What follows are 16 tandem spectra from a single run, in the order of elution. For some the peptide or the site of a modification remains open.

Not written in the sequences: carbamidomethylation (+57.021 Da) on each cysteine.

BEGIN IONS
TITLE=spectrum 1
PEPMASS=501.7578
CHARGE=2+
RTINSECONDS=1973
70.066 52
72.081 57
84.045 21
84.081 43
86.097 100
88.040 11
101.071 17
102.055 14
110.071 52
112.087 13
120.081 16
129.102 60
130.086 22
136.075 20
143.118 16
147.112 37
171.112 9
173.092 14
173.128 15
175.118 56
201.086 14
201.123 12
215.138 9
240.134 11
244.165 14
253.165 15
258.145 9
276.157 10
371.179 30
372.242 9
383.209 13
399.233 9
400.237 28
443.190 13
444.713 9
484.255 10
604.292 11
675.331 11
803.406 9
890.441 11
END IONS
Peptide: LFHAEQEK selected as M+1, 0.90
Stretches of unproven order: A4-Q6
Ions assigned: 84.045 -> imm E-H2O, 84.081 -> imm K-NH3, 86.097 -> imm L/I, 101.071 -> imm Q, 102.055 -> imm E, 110.071 -> imm H, 120.081 -> imm F, 129.102 -> y1-H2O, 130.086 -> y1-NH3, 147.112 -> y1, 258.145 -> y2-H2O, 276.157 -> y2, 371.179 -> y6^2, 444.713 -> y7^2, 604.292 -> y5

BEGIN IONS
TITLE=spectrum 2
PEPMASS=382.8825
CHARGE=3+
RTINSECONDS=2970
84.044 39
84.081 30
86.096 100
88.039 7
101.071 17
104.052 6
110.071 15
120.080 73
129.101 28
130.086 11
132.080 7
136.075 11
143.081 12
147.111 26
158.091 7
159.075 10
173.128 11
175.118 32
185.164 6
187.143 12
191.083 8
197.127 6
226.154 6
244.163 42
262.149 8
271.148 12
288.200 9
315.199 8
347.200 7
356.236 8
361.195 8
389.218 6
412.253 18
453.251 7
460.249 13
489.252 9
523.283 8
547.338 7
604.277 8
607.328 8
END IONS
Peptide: KLM(+15.99)AFQPAPK, 0.99
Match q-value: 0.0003
Species: Mus musculus
Stretches of unproven order: K1-M3, A4-Q6
Ions assigned: 84.044 -> imm Q-NH3, 84.081 -> imm K-NH3, 86.096 -> imm L/I, 101.071 -> imm Q, 104.052 -> imm M, 120.080 -> imm F, 129.101 -> y1-H2O, 130.086 -> y1-NH3, 147.111 -> y1, 226.154 -> y2-H2O, 244.163 -> y2, 315.199 -> y3, 389.218 -> b3, 412.253 -> y4, 523.283 -> y5-NH3

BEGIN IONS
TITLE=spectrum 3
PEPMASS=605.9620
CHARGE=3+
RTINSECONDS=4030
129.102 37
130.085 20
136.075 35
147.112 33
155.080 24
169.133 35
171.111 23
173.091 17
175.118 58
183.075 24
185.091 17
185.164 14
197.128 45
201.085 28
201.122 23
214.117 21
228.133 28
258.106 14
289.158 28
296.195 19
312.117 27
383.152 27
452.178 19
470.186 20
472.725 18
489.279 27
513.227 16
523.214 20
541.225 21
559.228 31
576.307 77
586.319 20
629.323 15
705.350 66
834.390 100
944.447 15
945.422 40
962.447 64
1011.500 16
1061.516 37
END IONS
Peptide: EAEASAPVVQEESSINR, 0.99
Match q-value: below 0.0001
Species: Mus musculus
Stretches of unproven order: E1-A2, E3-A6, P7-V8, S14-I15
Ions assigned: 169.133 -> int PV-CO, 173.091 -> a2, 175.118 -> y1, 183.075 -> b2-H2O, 197.128 -> int PV, 201.085 -> b2, 201.122 -> int SI, 228.133 -> int VQ, 258.106 -> int QE, 289.158 -> y2, 296.195 -> int PVV, 312.117 -> b3-H2O, 383.152 -> b4-H2O, 470.186 -> b5-H2O, 472.725 -> y8-H2O^2, 489.279 -> y4, 541.225 -> b6-H2O, 559.228 -> b6, 576.307 -> y5, 629.323 -> y11^2, 705.350 -> y6, 834.390 -> y7, 944.447 -> y8-H2O, 945.422 -> y8-NH3, 962.447 -> y8, 1061.516 -> y9

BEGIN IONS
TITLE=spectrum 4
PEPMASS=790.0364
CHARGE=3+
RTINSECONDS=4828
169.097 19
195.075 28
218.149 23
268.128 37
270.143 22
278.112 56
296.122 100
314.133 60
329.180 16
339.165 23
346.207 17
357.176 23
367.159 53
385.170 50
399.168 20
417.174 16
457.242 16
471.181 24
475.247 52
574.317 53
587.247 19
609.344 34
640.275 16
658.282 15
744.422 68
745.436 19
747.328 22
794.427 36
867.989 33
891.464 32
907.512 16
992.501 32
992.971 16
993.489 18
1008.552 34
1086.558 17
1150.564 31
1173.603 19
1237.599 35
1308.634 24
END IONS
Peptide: (-17.03)-QTTAPATM(+15.99)STAASGTTM(+15.99)GLVEQAK, 0.99
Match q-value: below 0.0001
Species: Mus musculus
Stretches of unproven order: Q1-T3, P5-A11, G14-T15, G18-L19, A23-K24
Ions assigned: 169.097 -> int AP, 195.075 -> b2-H2O, 218.149 -> y2, 270.143 -> int TAP, 296.122 -> b3-H2O, 314.133 -> b3, 329.180 -> y3-NH3, 346.207 -> y3, 357.176 -> a4, 367.159 -> b4-H2O, 385.170 -> b4, 457.242 -> y4-H2O, 475.247 -> y4, 574.317 -> y5, 744.422 -> y7, 891.464 -> y8, 992.501 -> y9, 1150.564 -> y11, 1173.603 -> y12-CH4SO, 1237.599 -> y12, 1308.634 -> y13

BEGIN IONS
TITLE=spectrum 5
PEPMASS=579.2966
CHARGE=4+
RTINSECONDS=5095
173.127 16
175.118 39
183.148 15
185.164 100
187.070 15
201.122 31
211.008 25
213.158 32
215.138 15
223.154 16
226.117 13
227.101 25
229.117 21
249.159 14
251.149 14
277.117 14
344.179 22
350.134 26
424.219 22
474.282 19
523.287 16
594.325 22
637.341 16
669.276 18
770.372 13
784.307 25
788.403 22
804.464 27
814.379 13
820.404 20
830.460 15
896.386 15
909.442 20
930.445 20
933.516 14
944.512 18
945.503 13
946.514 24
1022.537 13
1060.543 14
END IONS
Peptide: IVGEYLTGM(+15.99)HHQQPIAVGGYK, 0.90
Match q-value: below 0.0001
Species: Mus musculus
Stretches of unproven order: I1-V2, G3-L6, T7-Q13, P14-I15, G18-K21
Ions assigned: 185.164 -> a2, 213.158 -> b2, 350.134 -> int GEY, 424.219 -> y4, 523.287 -> y5, 594.325 -> y6, 788.403 -> y15-CH4SO^2, 804.464 -> y8, 820.404 -> y15^2

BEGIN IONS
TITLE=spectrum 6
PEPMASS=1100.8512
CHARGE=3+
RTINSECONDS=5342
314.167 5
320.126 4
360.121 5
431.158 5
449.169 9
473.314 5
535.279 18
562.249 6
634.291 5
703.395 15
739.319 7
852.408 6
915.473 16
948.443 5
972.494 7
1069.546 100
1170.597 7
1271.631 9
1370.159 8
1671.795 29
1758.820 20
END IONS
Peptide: ALETM(+15.99)AEQTTDVVHSPSTDTTPGPDTEAALAK, 0.90
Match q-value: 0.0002
Species: Mus musculus
Stretches of unproven order: A1-E3, T4-M5, A6-V13, P16-D19, P24-D25, T26-E27, A28-K32
Ions assigned: 314.167 -> b3, 320.126 -> int TM(+15.99)A, 449.169 -> int ETM(+15.99)A, 473.314 -> y5, 535.279 -> y11^2, 562.249 -> b5, 703.395 -> y7, 915.473 -> y9, 948.443 -> y19^2, 972.494 -> y10, 1069.546 -> y11, 1170.597 -> y12, 1271.631 -> y13, 1370.159 -> y27^2, 1671.795 -> y17, 1758.820 -> y18

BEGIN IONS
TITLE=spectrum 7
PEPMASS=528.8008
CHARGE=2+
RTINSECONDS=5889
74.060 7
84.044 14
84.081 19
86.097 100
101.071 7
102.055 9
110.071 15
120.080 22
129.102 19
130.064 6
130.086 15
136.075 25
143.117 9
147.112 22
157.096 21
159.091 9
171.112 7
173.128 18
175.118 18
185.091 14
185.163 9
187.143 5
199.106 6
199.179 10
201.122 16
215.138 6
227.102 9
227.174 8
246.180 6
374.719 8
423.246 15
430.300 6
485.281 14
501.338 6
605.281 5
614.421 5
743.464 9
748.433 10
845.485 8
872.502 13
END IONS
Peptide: SPEELAALVK, 0.99
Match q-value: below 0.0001
Species: Mus musculus
Stretches of unproven order: A7-L8
Ions assigned: 84.044 -> imm E-H2O, 84.081 -> imm K-NH3, 86.097 -> imm L/I, 102.055 -> imm E, 129.102 -> y1-H2O, 130.086 -> y1-NH3, 147.112 -> y1, 157.096 -> a2, 185.091 -> b2, 199.106 -> int PE-CO, 227.102 -> int PE, 246.180 -> y2, 430.300 -> y4, 485.281 -> y9^2, 501.338 -> y5, 614.421 -> y6, 743.464 -> y7, 872.502 -> y8

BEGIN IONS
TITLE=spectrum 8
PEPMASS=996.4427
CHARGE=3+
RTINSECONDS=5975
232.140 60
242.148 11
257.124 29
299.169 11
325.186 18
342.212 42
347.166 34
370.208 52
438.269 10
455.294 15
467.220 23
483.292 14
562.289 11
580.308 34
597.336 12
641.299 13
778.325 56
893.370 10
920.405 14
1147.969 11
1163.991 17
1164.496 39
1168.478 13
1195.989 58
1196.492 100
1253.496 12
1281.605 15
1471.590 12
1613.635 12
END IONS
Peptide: LGAGALNPGSYASLEDTSDKM(+15.99)DGTASDDGR, 0.90
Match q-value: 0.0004
Species: Mus musculus
Stretches of unproven order: L1-A3, P8-D16, T17-D19, K20-M21, G23-D27, G29-R30
Ions assigned: 232.140 -> y2, 242.148 -> b3, 257.124 -> int GAGA, 299.169 -> b4, 325.186 -> int LNP, 342.212 -> a5, 347.166 -> y3, 370.208 -> b5, 455.294 -> a6, 483.292 -> b6, 580.308 -> b7-NH3, 597.336 -> b7, 778.325 -> y8, 893.370 -> y9, 1163.991 -> y23-CH4SO^2, 1164.496 -> y23-CH4SO^2 13C, 1168.478 -> y11, 1195.989 -> y23^2, 1196.492 -> y23^2 13C, 1471.590 -> y14

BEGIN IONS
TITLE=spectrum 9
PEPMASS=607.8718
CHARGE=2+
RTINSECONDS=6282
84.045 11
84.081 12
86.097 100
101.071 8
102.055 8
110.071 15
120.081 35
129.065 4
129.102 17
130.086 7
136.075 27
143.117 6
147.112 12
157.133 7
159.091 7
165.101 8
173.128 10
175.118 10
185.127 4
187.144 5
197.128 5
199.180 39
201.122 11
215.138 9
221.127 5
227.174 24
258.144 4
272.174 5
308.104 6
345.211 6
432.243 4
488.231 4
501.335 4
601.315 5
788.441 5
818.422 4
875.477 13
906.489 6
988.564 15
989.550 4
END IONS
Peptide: IIISSAELLQK, 0.99
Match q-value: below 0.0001
Species: Mus musculus
Stretches of unproven order: S5-E7, L8-Q10
Ions assigned: 84.045 -> imm E-H2O, 84.081 -> imm K-NH3, 86.097 -> imm L/I, 101.071 -> imm Q, 102.055 -> imm E, 129.102 -> y1-H2O, 130.086 -> y1-NH3, 147.112 -> y1, 173.128 -> int IS-CO, 199.180 -> a2, 201.122 -> int IS, 227.174 -> b2, 258.144 -> y2-NH3, 501.335 -> y4, 788.441 -> y7, 875.477 -> y8, 988.564 -> y9

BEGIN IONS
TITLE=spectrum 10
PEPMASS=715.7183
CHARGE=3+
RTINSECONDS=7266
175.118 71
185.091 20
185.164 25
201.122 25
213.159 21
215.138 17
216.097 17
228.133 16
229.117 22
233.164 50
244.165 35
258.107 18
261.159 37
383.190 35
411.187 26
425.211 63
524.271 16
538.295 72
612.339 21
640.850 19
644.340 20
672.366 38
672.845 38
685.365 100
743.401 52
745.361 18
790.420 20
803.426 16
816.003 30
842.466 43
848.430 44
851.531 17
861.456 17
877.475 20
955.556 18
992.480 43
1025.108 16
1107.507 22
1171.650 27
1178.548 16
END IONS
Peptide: QEGIIFIGPPSSAIRDM(+15.99)GIK, 0.60
Ions assigned: 258.107 -> b2, 411.187 -> b4-NH3, 524.271 -> b5-NH3, 612.339 -> y12-CH4SO^2, 640.850 -> y13-CH4SO^2, 644.340 -> y12^2, 672.845 -> y13^2

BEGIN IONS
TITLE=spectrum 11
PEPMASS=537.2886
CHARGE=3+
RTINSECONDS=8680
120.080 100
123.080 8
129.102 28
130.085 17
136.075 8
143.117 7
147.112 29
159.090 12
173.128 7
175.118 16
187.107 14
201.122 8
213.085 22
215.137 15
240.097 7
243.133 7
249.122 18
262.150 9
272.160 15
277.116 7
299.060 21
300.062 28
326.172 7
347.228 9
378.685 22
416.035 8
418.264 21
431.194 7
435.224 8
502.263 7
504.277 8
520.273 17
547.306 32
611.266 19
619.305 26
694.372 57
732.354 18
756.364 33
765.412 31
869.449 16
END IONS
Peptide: TGLFTPDLAFEATVK, 0.99
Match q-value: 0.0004
Stretches of unproven order: T1-L3, F4-T5, P6-D7, T13-V14
Ions assigned: 120.080 -> imm F, 129.102 -> y1-H2O, 130.085 -> y1-NH3, 147.112 -> y1, 201.122 -> y4-NH3^2, 213.085 -> int PD, 249.122 -> int FT, 272.160 -> b3, 277.116 -> int FE, 326.172 -> int PDL, 347.228 -> y3, 418.264 -> y4, 502.263 -> b5-H2O, 520.273 -> b5, 547.306 -> y5, 694.372 -> y6, 732.354 -> b7, 765.412 -> y7

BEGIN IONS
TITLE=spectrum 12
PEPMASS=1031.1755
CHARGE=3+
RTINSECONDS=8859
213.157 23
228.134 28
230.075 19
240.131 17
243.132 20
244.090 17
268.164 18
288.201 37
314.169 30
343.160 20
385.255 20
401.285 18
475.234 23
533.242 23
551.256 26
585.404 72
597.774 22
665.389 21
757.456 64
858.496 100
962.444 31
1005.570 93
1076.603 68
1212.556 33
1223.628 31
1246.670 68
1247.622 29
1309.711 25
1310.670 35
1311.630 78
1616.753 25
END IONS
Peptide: ASPGHTPGCVTFVLNDQSM(+15.99)AFTGDALLIR, 0.90
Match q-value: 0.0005
Species: Mus musculus
Stretches of unproven order: A1-T6, P7-T11, L14-Q17, G23-D24, A25-L26, I28-R29
Ions assigned: 213.157 -> int VL, 228.134 -> a3, 230.075 -> int ND, 244.090 -> int DQ, 288.201 -> y2, 343.160 -> int LND, 401.285 -> y3, 533.242 -> b11^2, 551.256 -> b6, 585.404 -> y5, 597.774 -> b12-H2O^2, 757.456 -> y7, 858.496 -> y8, 1005.570 -> y9, 1076.603 -> y10, 1212.556 -> b12, 1223.628 -> y11, 1246.670 -> y12-CH4SO, 1310.670 -> y12, 1311.630 -> b13

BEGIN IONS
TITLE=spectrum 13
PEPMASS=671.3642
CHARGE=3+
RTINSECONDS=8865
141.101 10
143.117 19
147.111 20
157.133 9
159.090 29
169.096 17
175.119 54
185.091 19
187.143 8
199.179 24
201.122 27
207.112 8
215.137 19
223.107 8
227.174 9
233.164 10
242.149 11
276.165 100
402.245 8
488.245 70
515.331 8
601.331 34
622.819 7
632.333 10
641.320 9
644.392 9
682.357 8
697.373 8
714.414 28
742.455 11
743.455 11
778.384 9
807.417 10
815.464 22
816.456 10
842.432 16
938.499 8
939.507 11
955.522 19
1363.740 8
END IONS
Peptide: EGFLHLGALGTTTLLPDTR, 0.90
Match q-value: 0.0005
Species: Mus musculus
Stretches of unproven order: E1-L6, G7-L9, G10-T12, P16-D17
Ions assigned: 175.119 -> y1, 187.143 -> int TL-CO, 199.179 -> int LL-CO, 215.137 -> int TL, 227.174 -> int LL, 242.149 -> int LGA, 276.165 -> y2, 488.245 -> y4, 601.331 -> y5, 697.373 -> b6, 714.414 -> y6, 807.417 -> b8-H2O, 815.464 -> y7, 938.499 -> b9

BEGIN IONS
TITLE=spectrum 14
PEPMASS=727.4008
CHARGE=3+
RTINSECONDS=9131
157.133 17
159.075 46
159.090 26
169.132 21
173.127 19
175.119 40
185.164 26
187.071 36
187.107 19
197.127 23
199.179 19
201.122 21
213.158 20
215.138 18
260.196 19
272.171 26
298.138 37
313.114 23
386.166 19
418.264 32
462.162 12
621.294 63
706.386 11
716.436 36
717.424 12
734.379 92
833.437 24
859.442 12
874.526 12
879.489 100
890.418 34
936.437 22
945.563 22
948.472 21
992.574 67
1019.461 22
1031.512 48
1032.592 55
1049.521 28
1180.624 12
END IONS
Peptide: HSEGPLIVDTVSAESLSVLVK, 0.90
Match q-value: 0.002
Species: Mus musculus
Stretches of unproven order: H1-L6, E14-K21
Ions assigned: 621.294 -> b6, 706.386 -> a7, 734.379 -> b7, 833.437 -> b8, 874.526 -> y8, 945.563 -> y9, 948.472 -> b9, 1031.512 -> b10-H2O, 1032.592 -> y10, 1049.521 -> b10

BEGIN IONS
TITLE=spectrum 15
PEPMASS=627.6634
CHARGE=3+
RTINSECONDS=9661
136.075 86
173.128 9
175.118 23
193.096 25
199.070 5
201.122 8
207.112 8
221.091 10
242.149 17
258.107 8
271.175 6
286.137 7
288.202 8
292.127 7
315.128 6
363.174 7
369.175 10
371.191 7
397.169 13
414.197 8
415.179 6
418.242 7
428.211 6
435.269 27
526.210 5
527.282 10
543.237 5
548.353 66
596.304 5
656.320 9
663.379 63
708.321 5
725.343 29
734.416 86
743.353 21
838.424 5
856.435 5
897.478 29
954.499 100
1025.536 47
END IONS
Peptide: IQEGVESLAGYADIFLR, 0.99
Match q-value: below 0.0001
Species: Mus musculus
Stretches of unproven order: I1-Q2
Ions assigned: 136.075 -> imm Y, 173.128 -> int SL-CO, 175.118 -> y1, 193.096 -> int GY-CO, 201.122 -> int SL, 221.091 -> int GY, 242.149 -> b2, 258.107 -> int QE, 271.175 -> y2-NH3, 286.137 -> int EGV, 288.202 -> y2, 292.127 -> int AGY, 315.128 -> int QEG, 371.191 -> b3, 414.197 -> int QEGV, 415.179 -> int EGVE, 418.242 -> y3-NH3, 428.211 -> b4, 435.269 -> y3, 527.282 -> b5, 548.353 -> y4, 656.320 -> b6, 663.379 -> y5, 725.343 -> b7-H2O, 734.416 -> y6, 743.353 -> b7, 838.424 -> b8-H2O, 856.435 -> b8, 897.478 -> y7, 954.499 -> y8, 1025.536 -> y9

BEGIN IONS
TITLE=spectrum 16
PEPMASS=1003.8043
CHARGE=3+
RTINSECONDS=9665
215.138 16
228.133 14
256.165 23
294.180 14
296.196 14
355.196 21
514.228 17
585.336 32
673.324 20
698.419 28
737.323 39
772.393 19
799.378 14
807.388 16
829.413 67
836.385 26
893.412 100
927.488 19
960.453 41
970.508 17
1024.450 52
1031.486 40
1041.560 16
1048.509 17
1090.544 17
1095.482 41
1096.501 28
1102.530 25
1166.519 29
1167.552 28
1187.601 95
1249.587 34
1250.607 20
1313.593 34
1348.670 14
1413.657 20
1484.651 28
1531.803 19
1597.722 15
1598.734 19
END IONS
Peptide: SKDVVDYSEENFAIVFAAMGVNM(+15.99)ETAR, 0.90
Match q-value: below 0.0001
Species: Mus musculus
Stretches of unproven order: S1-Y7, S8-A13, N22-R27
Ions assigned: 673.324 -> y6-CH4SO, 737.323 -> y6, 772.393 -> y7-CH4SO, 799.378 -> b14^2, 807.388 -> b7, 829.413 -> y8-CH4SO, 836.385 -> y7, 893.412 -> y8, 960.453 -> y9-CH4SO, 1024.450 -> y9, 1031.486 -> y10-CH4SO, 1095.482 -> y10, 1102.530 -> y11-CH4SO, 1166.519 -> y11, 1249.587 -> y12-CH4SO, 1313.593 -> y12, 1348.670 -> y13-CH4SO, 1484.651 -> b13, 1597.722 -> b14, 1598.734 -> b14 13C

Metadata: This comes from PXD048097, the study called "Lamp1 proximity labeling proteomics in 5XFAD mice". The sample material stems from Mus musculus. Conditions of this sample: treatment: proximity labeling with Lamp1 bait. The peptides come from proteins digested with trypsin. Spectra were recorded on Q Exactive using HCD fragmentation.